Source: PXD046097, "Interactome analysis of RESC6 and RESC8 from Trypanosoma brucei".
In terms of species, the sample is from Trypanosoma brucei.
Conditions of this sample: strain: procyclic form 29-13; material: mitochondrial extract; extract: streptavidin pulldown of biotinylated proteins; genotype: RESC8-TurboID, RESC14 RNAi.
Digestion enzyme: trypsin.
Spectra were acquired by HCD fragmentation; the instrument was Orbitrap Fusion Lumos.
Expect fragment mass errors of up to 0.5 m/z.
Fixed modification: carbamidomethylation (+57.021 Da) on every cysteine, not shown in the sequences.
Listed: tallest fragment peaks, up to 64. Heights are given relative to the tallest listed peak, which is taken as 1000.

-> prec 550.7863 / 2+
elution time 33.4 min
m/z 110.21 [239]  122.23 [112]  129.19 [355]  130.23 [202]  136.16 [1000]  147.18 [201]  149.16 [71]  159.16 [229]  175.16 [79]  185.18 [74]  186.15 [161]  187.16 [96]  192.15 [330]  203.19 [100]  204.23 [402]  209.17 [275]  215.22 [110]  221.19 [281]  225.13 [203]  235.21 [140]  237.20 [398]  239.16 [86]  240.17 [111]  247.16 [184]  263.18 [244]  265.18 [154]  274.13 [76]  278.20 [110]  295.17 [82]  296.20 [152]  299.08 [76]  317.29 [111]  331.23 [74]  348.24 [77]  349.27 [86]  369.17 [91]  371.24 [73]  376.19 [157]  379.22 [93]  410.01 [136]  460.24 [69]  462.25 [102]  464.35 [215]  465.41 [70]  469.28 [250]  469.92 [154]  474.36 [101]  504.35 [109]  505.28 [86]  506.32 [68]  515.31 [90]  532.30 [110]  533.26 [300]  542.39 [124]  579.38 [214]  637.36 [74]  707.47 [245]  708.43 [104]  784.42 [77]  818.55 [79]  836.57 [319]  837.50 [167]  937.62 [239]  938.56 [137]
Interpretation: YTEKDFLGK (secure)
Elemental formula: C51H77N11O16
Calculated monoisotopic mass: 1099.5550 Da
Mass error: +2.8 ppm
Backbone bonds with an ion: 8 of 8
Protein match: Electon transport protein SCO1/SCO2, putative (Tb09.160.1140, Q38FS2)
Location: 128-136
Species: Trypanosoma brucei
Measured neutral mass: 1099.558 Da
Assignments: y1-H2O = 129.19 | y1 = 147.18 | y2-H2O = 186.15 | y2 = 204.23 | a2 = 237.20 | b2-H2O = 247.16 | b2 = 265.18 | y3 = 317.29 | b3-H2O = 376.19 | y8-H2O 2+ = 460.24 | y4 = 464.35 | y4 isotope = 465.41 | b4-H2O = 504.35 | y5 = 579.38 | b5 = 637.36 | y6 = 707.47 | y6 isotope = 708.43 | b6 = 784.42 | y7-H2O = 818.55 | y7 = 836.57 | y7 isotope = 837.50 | y8 = 937.62 | y8 isotope = 938.56